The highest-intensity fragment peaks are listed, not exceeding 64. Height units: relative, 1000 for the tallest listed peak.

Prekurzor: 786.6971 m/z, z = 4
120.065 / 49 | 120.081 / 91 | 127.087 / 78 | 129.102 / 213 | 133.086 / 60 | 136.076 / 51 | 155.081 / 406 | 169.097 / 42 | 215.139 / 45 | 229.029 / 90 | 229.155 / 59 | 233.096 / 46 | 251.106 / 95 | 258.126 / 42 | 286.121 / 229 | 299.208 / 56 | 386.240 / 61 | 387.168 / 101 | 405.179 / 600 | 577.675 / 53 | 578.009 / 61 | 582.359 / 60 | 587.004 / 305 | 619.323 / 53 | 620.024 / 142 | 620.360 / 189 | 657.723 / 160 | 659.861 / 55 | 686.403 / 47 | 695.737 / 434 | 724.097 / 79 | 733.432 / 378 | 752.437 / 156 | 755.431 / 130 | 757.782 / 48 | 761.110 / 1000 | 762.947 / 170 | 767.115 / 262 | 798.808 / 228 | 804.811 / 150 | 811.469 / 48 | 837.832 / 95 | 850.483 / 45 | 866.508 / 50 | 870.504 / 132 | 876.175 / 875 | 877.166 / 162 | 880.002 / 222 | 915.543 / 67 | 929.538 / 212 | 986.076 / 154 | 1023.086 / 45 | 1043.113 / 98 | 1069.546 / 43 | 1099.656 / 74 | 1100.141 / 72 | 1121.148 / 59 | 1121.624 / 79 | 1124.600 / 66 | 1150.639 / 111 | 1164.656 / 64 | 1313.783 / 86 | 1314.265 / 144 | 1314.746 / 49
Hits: {"KGISPVPINLRVYSPHVLNLTLVDLPGMT": 0.99}
Chemical formula: C144H239N37O39S; Share of listed intensity explained: 59%; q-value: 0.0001; Taxon: Homo sapiens; Precursor neutral mass: 3142.759 Da
Fragment matches: 120.065 (y1), 251.106 (y2), 405.179 (y4), 299.208 (b3), 386.240 (b4), 582.359 (b6), 762.947 (b14(2+)), 811.469 (b15(2+)), 880.002 (b16(2+)), 587.004 (b16(3+)), 929.538 (b17(2+)), 620.024 (b17(3+)), 986.076 (b18(2+)), 657.723 (b18(3+)), 695.737 (b19(3+)), 733.432 (b20(3+)), 767.115 (b21(3+)), 804.811 (b22(3+)), 837.832 (b23(3+)), 876.175 (b24(3+)), 233.096 (y2-18), 387.168 (y4-18), 169.097 (b2-17), 127.087 (int. PG-28), 155.081 (int. PG), 215.139 (int. LT), 286.121 (int. PGM), 136.076 (imm(Y)), 620.360 (b17(3+)+i)

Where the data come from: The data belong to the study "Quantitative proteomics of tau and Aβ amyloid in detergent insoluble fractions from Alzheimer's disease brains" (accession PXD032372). The origin of the sample is Homo sapiens. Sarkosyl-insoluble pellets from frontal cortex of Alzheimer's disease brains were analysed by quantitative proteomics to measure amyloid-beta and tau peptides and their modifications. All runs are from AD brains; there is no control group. Sample conditions: material: frontal cortex; clinical group: Alzheimer's disease. enzyme=Lys-N. Tandem mass spectra were obtained on Orbitrap Eclipse by means of HCD fragmentation.